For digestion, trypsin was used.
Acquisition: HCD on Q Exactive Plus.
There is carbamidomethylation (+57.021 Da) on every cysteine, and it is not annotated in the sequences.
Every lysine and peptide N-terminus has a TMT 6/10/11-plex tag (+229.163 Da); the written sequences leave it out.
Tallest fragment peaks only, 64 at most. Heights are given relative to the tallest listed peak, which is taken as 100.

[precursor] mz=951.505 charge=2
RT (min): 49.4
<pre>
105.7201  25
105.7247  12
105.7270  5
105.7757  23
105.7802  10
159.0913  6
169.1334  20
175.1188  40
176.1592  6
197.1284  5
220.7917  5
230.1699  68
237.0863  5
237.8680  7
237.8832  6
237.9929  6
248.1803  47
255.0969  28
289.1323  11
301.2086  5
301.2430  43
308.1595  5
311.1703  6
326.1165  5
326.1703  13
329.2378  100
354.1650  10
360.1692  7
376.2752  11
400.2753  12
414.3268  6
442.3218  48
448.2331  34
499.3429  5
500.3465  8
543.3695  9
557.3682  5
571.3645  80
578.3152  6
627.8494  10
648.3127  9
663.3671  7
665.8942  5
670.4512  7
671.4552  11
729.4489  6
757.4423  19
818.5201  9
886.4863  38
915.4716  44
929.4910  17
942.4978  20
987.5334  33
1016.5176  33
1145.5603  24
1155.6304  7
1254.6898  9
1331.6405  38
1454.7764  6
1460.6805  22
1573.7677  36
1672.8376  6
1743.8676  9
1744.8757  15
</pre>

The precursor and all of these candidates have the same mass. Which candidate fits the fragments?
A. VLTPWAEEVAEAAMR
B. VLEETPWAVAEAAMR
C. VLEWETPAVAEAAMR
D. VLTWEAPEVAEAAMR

Final answer: C, VLEWETPAVAEAAMR. How many b and y ions match? 11 for A, 12 for B, 18 for C and 12 for D.

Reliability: confident, 99%
Assigned peaks: 159.09 = immonium W, 175.12 = y1, 230.17 = whole tag, 289.13 = y2-NH3, 301.24 = a1, 329.24 = b1, 360.17 = y3-NH3, 414.33 = a2, 442.32 = b2, 448.23 = y4, 543.37 = a3, 571.36 = b3, 648.31 = y6, 729.45 = a4, 757.44 = b4, 886.49 = b5, 915.47 = y9, 942.50 = prec-H2O^2+, 987.53 = b6, 1016.52 = y10, 1145.56 = y11, 1155.63 = b8, 1254.69 = b9, 1331.64 = y12, 1454.78 = b11, 1460.68 = y13, 1573.77 = y14